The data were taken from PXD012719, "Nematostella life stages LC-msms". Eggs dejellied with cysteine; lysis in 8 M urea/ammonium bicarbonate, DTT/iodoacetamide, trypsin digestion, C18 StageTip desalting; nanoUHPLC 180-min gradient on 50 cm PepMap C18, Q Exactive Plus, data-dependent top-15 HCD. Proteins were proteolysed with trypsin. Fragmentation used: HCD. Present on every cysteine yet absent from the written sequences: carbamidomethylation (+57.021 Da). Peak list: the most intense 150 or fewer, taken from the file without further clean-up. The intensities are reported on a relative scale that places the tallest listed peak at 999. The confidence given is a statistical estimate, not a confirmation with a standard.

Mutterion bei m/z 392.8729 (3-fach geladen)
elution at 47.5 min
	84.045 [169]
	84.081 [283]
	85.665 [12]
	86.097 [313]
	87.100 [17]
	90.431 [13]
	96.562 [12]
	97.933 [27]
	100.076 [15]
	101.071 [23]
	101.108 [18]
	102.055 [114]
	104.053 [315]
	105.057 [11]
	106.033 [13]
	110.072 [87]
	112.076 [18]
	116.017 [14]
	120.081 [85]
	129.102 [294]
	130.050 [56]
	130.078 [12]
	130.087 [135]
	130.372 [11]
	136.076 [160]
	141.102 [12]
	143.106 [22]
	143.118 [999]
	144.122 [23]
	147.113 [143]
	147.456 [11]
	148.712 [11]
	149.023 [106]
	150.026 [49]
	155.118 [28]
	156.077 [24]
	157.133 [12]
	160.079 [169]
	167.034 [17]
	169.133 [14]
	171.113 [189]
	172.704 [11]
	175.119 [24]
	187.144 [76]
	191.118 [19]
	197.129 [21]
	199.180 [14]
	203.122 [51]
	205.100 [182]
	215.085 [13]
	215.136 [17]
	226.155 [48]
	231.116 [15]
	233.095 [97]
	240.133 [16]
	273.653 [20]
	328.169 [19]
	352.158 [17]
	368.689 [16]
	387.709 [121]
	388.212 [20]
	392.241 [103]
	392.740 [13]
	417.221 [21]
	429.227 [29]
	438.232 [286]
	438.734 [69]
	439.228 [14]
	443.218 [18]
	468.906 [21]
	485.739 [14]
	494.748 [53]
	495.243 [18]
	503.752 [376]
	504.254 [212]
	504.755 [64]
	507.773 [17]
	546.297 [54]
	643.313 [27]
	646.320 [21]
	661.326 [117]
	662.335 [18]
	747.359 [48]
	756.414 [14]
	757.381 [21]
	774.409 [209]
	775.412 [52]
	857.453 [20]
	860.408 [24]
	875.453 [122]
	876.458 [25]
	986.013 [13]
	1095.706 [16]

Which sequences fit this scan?
* AVMTIDRNEK: 99%

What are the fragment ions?
ion	m/z
y_1	147.113
y_4	546.297
y_4^2+	273.653
y_5	661.326
y_6	774.409
y_6^2+	387.709
y_7	875.453
y_7^2+	438.232
y_8^2+	503.752
b_2	171.113
y_1-H2O	129.102
y_1-NH3	130.087
y_5-H2O	643.313
y_6-NH3	757.381
y_7-H2O	857.453
y_7-H2O^2+	429.227
y_8-H2O^2+	494.748
y_8-NH3^2+	495.243
a_2	143.118
internal VM-CO	203.122
internal MT-CO	205.100
internal MT-H2O	215.085
internal VM	231.116
internal MT	233.095
immonium E-H2O	84.045
immonium K-NH3	84.081
immonium L/I	86.097
immonium K	101.108
immonium E	102.055
immonium M	104.053
immonium L/I 13C	87.100
immonium M 13C	105.057
a_2 13C	144.122
y_6^2+ 13C	388.212
y_7^2+ 13C	438.734
y_8^2+ 13C	504.254
y_8^2+ 13C2	504.755
y_5 13C	662.335
y_6 13C	775.412
y_7 13C	876.458

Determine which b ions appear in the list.
b2.

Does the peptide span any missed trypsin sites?
The enzyme failed to cut after R7, giving a count of 1.

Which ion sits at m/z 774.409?
m/z 774.409: y_6, the last 6 residues (IDRNEK), charge 1+.

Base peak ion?
Ion: a_2. m/z: 143.118. Corresponds to the first 2 residues (AV), charge 1+, minus CO.